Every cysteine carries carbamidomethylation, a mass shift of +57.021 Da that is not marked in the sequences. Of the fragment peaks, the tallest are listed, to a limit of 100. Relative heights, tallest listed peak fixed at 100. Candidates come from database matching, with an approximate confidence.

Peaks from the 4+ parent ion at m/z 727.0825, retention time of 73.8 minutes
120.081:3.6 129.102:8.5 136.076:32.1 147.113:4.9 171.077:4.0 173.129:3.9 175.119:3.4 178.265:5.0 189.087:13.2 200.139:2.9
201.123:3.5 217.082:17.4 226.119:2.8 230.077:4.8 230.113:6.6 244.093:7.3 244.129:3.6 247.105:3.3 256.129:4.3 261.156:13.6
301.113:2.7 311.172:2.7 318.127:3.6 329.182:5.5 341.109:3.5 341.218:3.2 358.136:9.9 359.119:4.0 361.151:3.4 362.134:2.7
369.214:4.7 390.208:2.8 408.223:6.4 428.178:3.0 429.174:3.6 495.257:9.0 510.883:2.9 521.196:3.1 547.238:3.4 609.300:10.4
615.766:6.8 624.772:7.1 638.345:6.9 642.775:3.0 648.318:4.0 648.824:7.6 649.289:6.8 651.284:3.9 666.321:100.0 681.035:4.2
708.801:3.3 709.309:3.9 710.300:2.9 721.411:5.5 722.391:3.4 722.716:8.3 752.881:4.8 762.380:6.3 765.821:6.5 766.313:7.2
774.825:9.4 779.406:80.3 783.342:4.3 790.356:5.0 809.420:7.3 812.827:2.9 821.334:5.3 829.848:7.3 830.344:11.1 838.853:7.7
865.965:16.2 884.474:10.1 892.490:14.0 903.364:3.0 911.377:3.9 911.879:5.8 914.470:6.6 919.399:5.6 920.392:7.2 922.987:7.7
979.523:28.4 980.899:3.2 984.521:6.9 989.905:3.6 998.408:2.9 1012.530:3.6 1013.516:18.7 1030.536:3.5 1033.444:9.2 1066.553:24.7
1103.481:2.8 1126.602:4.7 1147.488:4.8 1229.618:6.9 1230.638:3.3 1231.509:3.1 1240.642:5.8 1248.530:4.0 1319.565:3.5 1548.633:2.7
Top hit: SETQTKDENNTANDQYSSILGNSFNK (0.99)
Modifications: none
Elemental formula: C119H185N35O50
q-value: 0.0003
Protein: Condensin complex subunit 3 (YCG1, Q06680)
Position in protein: 911-936
Organism: Saccharomyces cerevisiae
Order not shown by the fragments: S1-E2, Q4-T5, K6-D7, N13-D14
Peak labels:
120.081,Imm-F
129.102,y1-H2O
136.076,Imm-Y
147.113,y1
173.129,internal SI-CO
189.087,a2
201.123,internal SI
217.082,b2
230.077,internal ND
230.113,internal TQ
244.093,internal EN
244.129,y2-NH3
261.156,y2
301.113,internal AND
318.127,b3
341.109,internal DEN-H2O
358.136,internal ENN
359.119,internal DEN
390.208,y7 2+
408.223,y3
428.178,b4-H2O
429.174,internal ANDQ
495.257,y4
521.196,internal NDQY
547.238,b5
609.300,y5
615.766,b11-H2O 2+
624.772,b11 2+
649.289,y6-NH3
651.284,b12-H2O 2+
666.321,y6
708.801,b13-NH3 2+
709.309,b13-NH3 2+ M+1
762.380,y7-NH3
765.821,b14-H2O 2+
766.313,b14-NH3 2+
774.825,b14 2+
779.406,y7
790.356,b7
829.848,b15-H2O 2+
830.344,b15-NH3 2+
838.853,b15 2+
892.490,y8
911.377,b16-H2O 2+
911.879,b16-NH3 2+
919.399,b8
920.392,b16 2+
979.523,y9
998.408,b18-H2O 2+
1033.444,b9
1066.553,y10
1147.488,b10
1229.618,y11
1231.509,b11-NH3
1248.530,b11
1319.565,b12
1548.633,b14

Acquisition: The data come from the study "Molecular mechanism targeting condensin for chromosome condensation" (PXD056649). In terms of species, the sample is from Saccharomyces cerevisiae. Sample conditions: material: recombinant full-length Sgo1 with condensin holo-complex; treatment: BS3 crosslinking; extract: gel band, GluC then trypsin digest. Proteins were subjected to digestion with trypsin. Mass spectrometer: Orbitrap Fusion Lumos.